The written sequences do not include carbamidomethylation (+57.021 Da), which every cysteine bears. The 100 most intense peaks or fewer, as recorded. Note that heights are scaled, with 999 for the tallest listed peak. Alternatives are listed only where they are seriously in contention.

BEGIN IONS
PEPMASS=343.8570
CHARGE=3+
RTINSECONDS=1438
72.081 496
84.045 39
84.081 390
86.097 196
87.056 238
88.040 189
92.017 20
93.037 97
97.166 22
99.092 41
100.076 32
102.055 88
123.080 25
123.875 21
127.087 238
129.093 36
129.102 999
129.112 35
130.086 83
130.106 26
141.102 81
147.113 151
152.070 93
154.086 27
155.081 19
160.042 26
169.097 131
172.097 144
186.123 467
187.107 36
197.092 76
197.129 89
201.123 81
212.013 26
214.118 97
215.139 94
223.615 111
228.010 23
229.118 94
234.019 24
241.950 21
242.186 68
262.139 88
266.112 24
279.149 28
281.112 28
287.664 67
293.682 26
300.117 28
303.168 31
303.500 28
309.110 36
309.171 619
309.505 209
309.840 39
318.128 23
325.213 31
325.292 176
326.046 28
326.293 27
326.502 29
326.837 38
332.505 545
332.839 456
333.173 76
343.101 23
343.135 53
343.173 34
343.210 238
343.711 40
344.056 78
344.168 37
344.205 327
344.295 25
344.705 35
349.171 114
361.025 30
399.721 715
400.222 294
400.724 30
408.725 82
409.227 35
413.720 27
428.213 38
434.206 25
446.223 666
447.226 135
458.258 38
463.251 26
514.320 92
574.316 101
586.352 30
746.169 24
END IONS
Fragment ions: [(147.113, "y1"), (262.139, "y2"), (349.171, "y3"), (446.223, "y4"), (223.615, "y4(2+)"), (574.316, "y5"), (287.664, "y5(2+)"), (408.725, "y7(2+)"), (458.258, "y8(2+)"), (214.118, "b2"), (129.102, "y1-H2O"), (130.086, "y1-NH3"), (428.213, "y4-H2O"), (279.149, "y5-NH3(2+)"), (399.721, "y7-H2O(2+)"), (197.092, "b2-NH3"), (87.056, "a1"), (186.123, "a2"), (201.123, "VE-CO internal"), (229.118, "VE internal"), (242.186, "IK internal"), (300.117, "PSD internal"), (72.081, "immonium V"), (84.045, "immonium E-H2O"), (84.081, "immonium K-NH3"), (86.097, "immonium L/I"), (88.040, "immonium D"), (102.055, "immonium E"), (130.106, "y1-H2O isotope"), (400.222, "y7-H2O(2+) isotope"), (400.724, "y7-H2O(2+) 2nd isotope"), (409.227, "y7(2+) isotope"), (447.226, "y4 isotope")]
Sequence: NVEIKPSDK
How sure: 0.99
Precursor error: -1.0 ppm | Bonds covered: 7 of 8 | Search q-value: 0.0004 | Protein: Titin (Ttn, A2ASS6) | Protein positions: 2837-2845 | Species: Mus musculus | Neutral mass: 1028.549 Da | Residues whose order the peaks leave open: E3-I4

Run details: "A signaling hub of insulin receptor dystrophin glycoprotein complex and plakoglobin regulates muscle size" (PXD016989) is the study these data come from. The sample under study is from Mus musculus. The peptides result from digestion with trypsin. Fragmentation by HCD; spectra measured on Q Exactive.